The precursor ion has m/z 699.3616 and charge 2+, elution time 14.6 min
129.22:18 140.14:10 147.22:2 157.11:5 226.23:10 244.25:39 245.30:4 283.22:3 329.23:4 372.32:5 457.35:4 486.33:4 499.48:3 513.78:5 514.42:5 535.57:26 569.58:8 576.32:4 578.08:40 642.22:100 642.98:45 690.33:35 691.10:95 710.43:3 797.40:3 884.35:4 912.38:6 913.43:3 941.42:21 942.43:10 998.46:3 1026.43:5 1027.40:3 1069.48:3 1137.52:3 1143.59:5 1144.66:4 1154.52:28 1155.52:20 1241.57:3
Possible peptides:
  GVGDKGSSSHNKPK [very high]
Mods: none
Share of listed intensity explained: 54%
Bond coverage: 10 of 13
From protein: Ubiquitin carboxyl-terminal hydrolase CYLD (Cyld, Q80TQ2)
Species: Mus musculus
Ions assigned: 147.22 = y1 | 244.25 = y2 | 372.32 = y3 | 710.43 = y6 | 797.40 = y7 | 941.42 = y9 | 1069.48 = y10 | 535.57 = y10^2 | 1241.57 = y12 | 157.11 = b2 | 329.23 = b4 | 457.35 = b5 | 514.42 = b6 | 912.38 = b10 | 1026.43 = b11 | 513.78 = b11^2 | 1154.52 = b12 | 578.08 = b12^2 | 226.23 = y2-H2O | 140.14 = b2-NH3 | 1137.52 = b12-NH3 | 998.46 = a11 | 129.22 = a2 or y1-H2O | 690.33 = precursor-H2O^2 | 913.43 = b10 iso1 | 942.43 = y9 iso1 | 1027.40 = b11 iso1 | 1155.52 = b12 iso1

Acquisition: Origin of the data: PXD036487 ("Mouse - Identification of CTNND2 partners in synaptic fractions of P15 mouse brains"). Sample origin: Mus musculus. The protease used was trypsin. MS instrument: Orbitrap Fusion | fragmentation: HCD. Fragment m/z values are accurate only to about 0.5.